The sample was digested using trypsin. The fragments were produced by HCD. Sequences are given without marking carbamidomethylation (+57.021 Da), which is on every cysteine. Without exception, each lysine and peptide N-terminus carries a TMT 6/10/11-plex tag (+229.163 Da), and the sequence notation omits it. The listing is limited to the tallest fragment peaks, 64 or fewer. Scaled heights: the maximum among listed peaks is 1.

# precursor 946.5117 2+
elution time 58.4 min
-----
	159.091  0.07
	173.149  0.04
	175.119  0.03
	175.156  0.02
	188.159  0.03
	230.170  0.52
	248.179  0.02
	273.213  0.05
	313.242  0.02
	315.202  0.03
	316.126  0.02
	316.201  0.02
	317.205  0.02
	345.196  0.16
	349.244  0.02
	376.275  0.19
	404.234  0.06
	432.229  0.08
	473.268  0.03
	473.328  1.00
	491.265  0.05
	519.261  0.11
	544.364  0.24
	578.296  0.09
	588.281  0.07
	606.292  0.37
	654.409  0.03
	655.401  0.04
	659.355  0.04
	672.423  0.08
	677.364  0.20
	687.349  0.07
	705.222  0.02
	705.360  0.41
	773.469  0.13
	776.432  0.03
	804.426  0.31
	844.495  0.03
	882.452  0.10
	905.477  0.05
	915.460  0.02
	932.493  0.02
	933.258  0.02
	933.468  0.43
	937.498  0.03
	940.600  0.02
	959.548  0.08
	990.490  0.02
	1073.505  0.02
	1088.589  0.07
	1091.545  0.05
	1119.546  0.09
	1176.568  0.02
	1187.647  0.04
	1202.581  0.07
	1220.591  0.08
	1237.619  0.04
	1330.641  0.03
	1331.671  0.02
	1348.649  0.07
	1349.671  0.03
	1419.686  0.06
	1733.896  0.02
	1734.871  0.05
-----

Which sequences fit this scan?
DSSSVVEWTQAPK
Certainty: confident

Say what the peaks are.
y1 (376.275); y2 (473.328); y3 (544.364); y4 (672.423); y5 (773.469); y6 (959.548); y7 (1088.589); y8 (1187.647); b1 (345.196); b2 (432.229); b3 (519.261); b4 (606.292); b5 (705.360); b6 (804.426); b7 (933.468); b8 (1119.546); b9 (1220.591); b10 (1348.649); b11 (1419.686); y4-H2O (654.409); y4-NH3 (655.401); b4-H2O (588.281); b5-H2O (687.349); b7-H2O (915.460); b9-H2O (1202.581); b10-H2O (1330.641); a1 (317.205); a2 (404.234); a3 (491.265); a4 (578.296); a5 (677.364); a6 (776.432); a7 (905.477); p-H2O^2 (937.498); internal-EW (316.126); imm W (159.091); cleaved tag (230.170)